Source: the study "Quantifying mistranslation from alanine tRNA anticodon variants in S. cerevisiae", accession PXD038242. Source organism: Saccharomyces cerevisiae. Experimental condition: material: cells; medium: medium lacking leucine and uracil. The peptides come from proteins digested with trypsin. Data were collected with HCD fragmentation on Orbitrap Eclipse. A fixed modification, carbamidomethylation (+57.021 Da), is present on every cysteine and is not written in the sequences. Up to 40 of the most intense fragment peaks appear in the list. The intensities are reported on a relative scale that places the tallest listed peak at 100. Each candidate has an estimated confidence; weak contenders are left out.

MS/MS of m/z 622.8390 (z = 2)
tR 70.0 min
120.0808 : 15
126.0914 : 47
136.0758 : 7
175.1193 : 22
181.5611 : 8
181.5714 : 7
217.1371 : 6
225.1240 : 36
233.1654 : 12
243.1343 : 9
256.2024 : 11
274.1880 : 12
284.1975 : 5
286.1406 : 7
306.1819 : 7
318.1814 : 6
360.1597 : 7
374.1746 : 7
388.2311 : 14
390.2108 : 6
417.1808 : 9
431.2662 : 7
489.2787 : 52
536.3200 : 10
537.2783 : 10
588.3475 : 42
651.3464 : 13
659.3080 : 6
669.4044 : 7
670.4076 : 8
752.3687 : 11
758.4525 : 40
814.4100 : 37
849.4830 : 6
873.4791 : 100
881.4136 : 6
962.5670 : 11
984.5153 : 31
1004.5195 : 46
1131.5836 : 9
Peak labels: Imm-F = 120.08; Imm-K(ac)-NH3 = 126.09; Imm-Y = 136.08; y1 = 175.12; a2 = 233.17; b3 = 431.27; y4 = 536.32; y5 = 651.35; y6 = 814.41; y7 = 984.52; y8 = 1131.58
Matches:
  IFK[Acetyl]YDFLTR (prob. 0.99)
Modified residues: acetylation on K3
Mass error: +2.7 ppm
Explained intensity: 29%
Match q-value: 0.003
Protein's organism: Saccharomyces cerevisiae
Precursor neutral mass: 1243.663 Da
Termini: one end was not made by the enzyme
Order not shown by the fragments: F6-T8